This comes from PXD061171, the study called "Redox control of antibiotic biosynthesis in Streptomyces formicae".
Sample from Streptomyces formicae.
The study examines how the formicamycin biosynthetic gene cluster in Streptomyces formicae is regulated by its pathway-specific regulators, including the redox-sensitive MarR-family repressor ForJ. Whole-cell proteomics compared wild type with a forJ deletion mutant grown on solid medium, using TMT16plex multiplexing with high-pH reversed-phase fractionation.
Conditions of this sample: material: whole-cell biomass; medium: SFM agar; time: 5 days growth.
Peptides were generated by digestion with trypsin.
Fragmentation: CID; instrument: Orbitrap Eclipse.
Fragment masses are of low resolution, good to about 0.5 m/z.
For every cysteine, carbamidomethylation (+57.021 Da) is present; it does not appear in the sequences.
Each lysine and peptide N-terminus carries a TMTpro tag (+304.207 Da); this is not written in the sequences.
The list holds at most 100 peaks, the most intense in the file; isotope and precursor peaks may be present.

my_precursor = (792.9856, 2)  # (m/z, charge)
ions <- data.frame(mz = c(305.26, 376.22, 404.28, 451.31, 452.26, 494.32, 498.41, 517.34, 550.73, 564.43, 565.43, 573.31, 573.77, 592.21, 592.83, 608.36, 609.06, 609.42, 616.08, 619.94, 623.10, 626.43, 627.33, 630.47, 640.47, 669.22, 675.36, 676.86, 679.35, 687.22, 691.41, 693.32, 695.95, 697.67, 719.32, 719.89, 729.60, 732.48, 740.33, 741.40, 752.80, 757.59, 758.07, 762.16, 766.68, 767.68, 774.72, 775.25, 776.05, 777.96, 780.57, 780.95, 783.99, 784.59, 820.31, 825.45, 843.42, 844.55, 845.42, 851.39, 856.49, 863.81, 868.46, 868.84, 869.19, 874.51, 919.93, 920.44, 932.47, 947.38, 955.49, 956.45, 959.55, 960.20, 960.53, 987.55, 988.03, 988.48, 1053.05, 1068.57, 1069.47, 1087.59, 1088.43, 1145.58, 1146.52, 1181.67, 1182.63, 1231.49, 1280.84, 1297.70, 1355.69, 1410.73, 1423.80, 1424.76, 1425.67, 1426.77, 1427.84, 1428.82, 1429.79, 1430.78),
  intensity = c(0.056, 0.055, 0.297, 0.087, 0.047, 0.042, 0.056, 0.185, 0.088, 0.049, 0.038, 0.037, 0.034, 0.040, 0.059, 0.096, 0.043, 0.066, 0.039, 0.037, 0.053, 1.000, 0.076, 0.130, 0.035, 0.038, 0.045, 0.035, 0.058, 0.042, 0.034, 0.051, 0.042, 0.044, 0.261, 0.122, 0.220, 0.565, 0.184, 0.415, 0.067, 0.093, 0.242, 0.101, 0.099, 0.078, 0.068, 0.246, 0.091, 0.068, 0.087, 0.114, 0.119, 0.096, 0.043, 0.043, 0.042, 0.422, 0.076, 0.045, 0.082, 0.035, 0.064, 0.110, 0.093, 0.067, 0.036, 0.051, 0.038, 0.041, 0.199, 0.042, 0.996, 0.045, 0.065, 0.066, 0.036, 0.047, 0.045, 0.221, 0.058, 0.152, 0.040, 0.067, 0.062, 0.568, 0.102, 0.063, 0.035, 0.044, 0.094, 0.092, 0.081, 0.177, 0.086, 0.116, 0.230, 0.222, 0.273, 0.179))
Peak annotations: y(4) = 498.41; y(5) = 626.43; y(6) = 741.40; y(7) = 856.49; y(8) = 955.49; y(9) = 1068.57; y(10) = 1181.67; b(1) = 404.28; b(2) = 517.34; b(3) = 630.47; b(4) = 729.60; b(5) = 844.55; b(6) = 959.55; b(7) = 1087.59; b(9) = 1297.70; b(10) = 1410.73; y(5)-H2O = 608.36; a(1) = 376.22; precursor-H2O^2 = 783.99; y(5)+i = 627.33; b(5)+i = 845.42; y(8)+i = 956.45; y(9)+i = 1069.47; b(7)+i = 1088.43; y(10)+i = 1182.63
Candidate sequences:
- VLLVDDQPLLR, highly likely
- VLLVDDQPLIR, less likely
I/L variants: identical fragment masses.
Modified residues: only the fixed ones; Calculated mass: 1583.9571 Da; Cleavages seen: 9 of 10; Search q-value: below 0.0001; Observed mass: 1583.957 Da; Residues whose order the peaks leave open: P8-L9